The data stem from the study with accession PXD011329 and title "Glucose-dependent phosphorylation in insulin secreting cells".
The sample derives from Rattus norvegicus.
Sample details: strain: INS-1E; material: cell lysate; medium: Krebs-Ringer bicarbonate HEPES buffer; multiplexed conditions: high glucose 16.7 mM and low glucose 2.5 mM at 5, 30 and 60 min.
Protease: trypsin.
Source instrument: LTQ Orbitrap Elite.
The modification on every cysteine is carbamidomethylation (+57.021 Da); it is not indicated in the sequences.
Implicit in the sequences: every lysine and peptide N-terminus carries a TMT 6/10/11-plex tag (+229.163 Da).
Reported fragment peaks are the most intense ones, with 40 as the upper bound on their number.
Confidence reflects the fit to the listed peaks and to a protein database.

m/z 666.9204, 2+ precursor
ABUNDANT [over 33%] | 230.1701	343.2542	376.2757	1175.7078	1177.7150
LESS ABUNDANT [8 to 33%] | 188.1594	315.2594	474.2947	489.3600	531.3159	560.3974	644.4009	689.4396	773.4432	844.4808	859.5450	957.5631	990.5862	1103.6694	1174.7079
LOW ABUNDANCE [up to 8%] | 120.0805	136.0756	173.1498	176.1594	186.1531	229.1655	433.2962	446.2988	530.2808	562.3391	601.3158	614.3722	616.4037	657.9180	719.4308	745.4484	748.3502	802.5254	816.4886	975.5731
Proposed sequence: LMGLEALK
Conf.: very strong
Other possibilities: none
Formula: C55[13C]8H111N11[15N]2O15S
Bonds covered: 7 of 7
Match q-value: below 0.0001
Protein: T-complex protein 1 subunit epsilon (Cct5, Q68FQ0)
Neutral mass: 1331.826 Da
Stretches of unproven order: none
Identified fragments:
  230.17 tag ion
  315.26 a(1)
  343.25 b(1)
  376.28 y(1)
  446.30 a(2)
  474.29 b(2)
  489.36 y(2)
  531.32 b(3)
  560.40 y(3)
  616.40 a(4)
  644.40 b(4)
  657.92 parent-H2O++
  689.44 y(4)
  745.45 a(5)
  773.44 b(5)
  802.53 y(5)
  816.49 a(6)
  844.48 b(6)
  859.55 y(6)
  957.56 b(7)
  990.59 y(7)